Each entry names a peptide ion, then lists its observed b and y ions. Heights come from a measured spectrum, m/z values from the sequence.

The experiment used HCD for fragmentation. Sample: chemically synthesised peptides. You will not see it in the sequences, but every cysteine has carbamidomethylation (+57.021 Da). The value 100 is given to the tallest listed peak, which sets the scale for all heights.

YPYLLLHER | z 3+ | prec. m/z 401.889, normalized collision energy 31
175.12/100 "y1"
221.11/18 "y3^2"
261.12/50 "b2"
277.66/7 "y4^2"
304.16/28 "y2"
334.20/13 "y5^2"
390.74/38 "y6^2"
424.19/3 "b3"
441.22/40 "y3"
472.27/36 "y7^2"
515.27/1 "b8^2"
520.80/31 "y8^2"
537.27/14 "b4"
554.30/39 "y4"
667.39/51 "y5"
780.47/54 "y6"
943.54/11 "y7"

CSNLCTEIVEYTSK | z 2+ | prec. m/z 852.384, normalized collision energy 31
147.11/32 "y1"
234.14/37 "y2"
248.07/78 "b2"
335.19/38 "y3"
362.11/100 "b3"
475.20/61 "b4"
498.26/50 "y4"
615.29/2 "y10^2"
627.30/57 "y5"
635.23/8 "b5"
726.37/39 "y6"
736.28/3 "b6"
772.37/2 "y13^2"
839.45/33 "y7"
865.32/3 "b7"
968.49/22 "y8"
978.40/6 "b8"
1069.54/41 "y9"
1229.57/54 "y10"
1342.66/12 "y11"
1369.58/1 "b11"
1456.70/4 "y12"
1543.73/2 "y13"

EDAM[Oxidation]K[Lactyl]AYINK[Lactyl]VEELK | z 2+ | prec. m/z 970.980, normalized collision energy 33
147.11/14 "y1"
245.08/11 "b2"
260.20/19 "y2"
316.11/24 "b3"
389.24/9 "y3"
463.15/12 "b4"
518.28/32 "y4"
617.35/22 "y5"
663.27/9 "b5"
734.30/9 "b6"
817.47/17 "y6"
897.37/4 "b7"
931.51/52 "y7"
1044.59/44 "y8"
1207.66/100 "y9"
1278.69/75 "y10"
1478.81/28 "y11"

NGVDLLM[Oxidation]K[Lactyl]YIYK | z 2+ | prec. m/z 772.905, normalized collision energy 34
136.07/100 "immonium Y"
147.11/73 "y1"
172.07/58 "b2"
271.14/48 "b3"
310.18/41 "y2"
386.17/15 "b4"
423.26/20 "y3"
586.32/30 "y4"
786.44/28 "y5"
933.48/28 "y6"
1046.56/18 "y7"
1274.67/24 "y9"

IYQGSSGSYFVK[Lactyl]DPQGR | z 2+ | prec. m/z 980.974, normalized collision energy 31
175.12/14 "y1"
232.14/4 "y2"
277.15/14 "b2"
360.20/2 "y3"
405.21/8 "b3"
457.25/100 "y4"
462.23/1 "b4"
549.27/3 "b5"
572.28/18 "y5"
663.33/1 "y11^2"
706.84/1 "y12^2"
750.36/2 "y13^2"
772.39/20 "y6"
842.90/2 "y15^2"
865.41/1 "b15^2"
871.46/14 "y7"
1018.53/19 "y8"
1181.59/13 "y9"
1189.55/1 "b11"
1268.63/5 "y10"
1325.65/16 "y11"
1412.68/5 "y12"
1499.71/8 "y13"
1556.73/14 "y14"

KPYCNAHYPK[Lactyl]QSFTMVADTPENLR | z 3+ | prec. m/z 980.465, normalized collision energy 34
175.12/19 "y1"
226.15/11 "b2"
288.20/8 "y2"
402.25/15 "y3"
628.34/40 "y5"
729.39/100 "y6"
844.42/39 "y7"
915.45/90 "y8"
1014.52/51 "y9"
1145.56/40 "y10"
1246.61/42 "y11"
1393.68/15 "y12"
1480.71/30 "y13"
1608.77/8 "y14"

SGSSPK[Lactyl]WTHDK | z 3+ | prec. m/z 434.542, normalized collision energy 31
145.06/46 "b2"
147.11/69 "y1"
200.10/11 "y3^2"
232.09/3 "b3"
262.14/22 "y2"
319.12/2 "b4"
343.67/1 "y5^2"
399.20/38 "y3"
416.18/1 "b5"
443.72/1 "y6^2"
492.25/100 "y7^2"
500.25/33 "y4"
535.77/25 "y8^2"
578.26/6 "b10^2"
579.28/12 "y9^2"
607.79/2 "y10^2"
616.29/1 "b6"
686.33/27 "y5"
886.44/11 "y6"
983.49/28 "y7"
1070.53/4 "y8"

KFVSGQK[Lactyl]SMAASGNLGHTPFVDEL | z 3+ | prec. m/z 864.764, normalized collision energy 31
132.10/64 "y1"
261.14/53 "y2"
375.24/55 "b3"
376.17/61 "y3"
462.27/17 "b4"
467.75/47 "b8^2"
475.24/34 "y4"
479.24/22 "y8^2"
519.29/10 "b5"
533.27/4 "b9^2"
564.29/10 "y10^2"
568.79/15 "b10^2"
647.35/25 "b6"
649.82/9 "y12^2"
676.34/19 "b13^2"
733.36/7 "b14^2"
820.41/54 "y7"
847.47/100 "b7"
886.94/13 "b17^2"
934.50/28 "b8"
937.46/51 "b18^2"
957.47/6 "y8"
985.99/7 "b19^2"
1014.49/21 "y9"
1059.53/87 "b20^2"
1065.54/28 "b9"
1109.06/23 "b21^2"
1136.58/28 "b10"
1166.57/68 "b22^2"
1207.61/10 "b11"
1231.09/39 "b23^2"
1232.59/3 "y23^2"
1241.62/3 "y11"
1294.65/14 "b12"
1298.64/2 "y12"
1456.71/11 "y14"
1465.71/21 "b14"